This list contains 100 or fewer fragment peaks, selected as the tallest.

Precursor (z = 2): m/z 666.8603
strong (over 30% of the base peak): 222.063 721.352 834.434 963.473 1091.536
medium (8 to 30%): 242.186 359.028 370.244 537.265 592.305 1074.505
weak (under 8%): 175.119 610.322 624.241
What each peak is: 175.119 -> y_1; 242.186 -> b_2; 370.244 -> b_3; 537.265 -> y_9-H2O²⁺; 592.305 -> y_5; 610.322 -> y_10²⁺; 721.352 -> y_6; 834.434 -> y_7; 963.473 -> y_8; 1074.505 -> y_9-NH3; 1091.536 -> y_9
Peptide candidates:
* LKQELESTTQR - 99%
Modified residues: none; Formula: C55H97N17O21; Theoretical neutral mass: 1331.7045 Da; Precursor mass error: +1.2 ppm; Bonds covered: 7 of 10; From protein: Conserved oligomeric Golgi complex subunit 6 (KK1_012819, A0A151THM4); Organism: Cajanus cajan; Observed mass: 1331.706 Da

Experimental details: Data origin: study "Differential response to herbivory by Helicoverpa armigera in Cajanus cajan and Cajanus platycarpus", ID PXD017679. The sample comes from Cajanus cajan. Leaf proteomes of pod borer susceptible Cajanus cajan and resistant wild relative Cajanus platycarpus are compared after Helicoverpa armigera herbivory. The design likely includes control and herbivore-fed leaves at time points such as 96 h. Experimental condition: material: leaf. Digestion enzyme: trypsin. MS instrument: Q Exactive HF.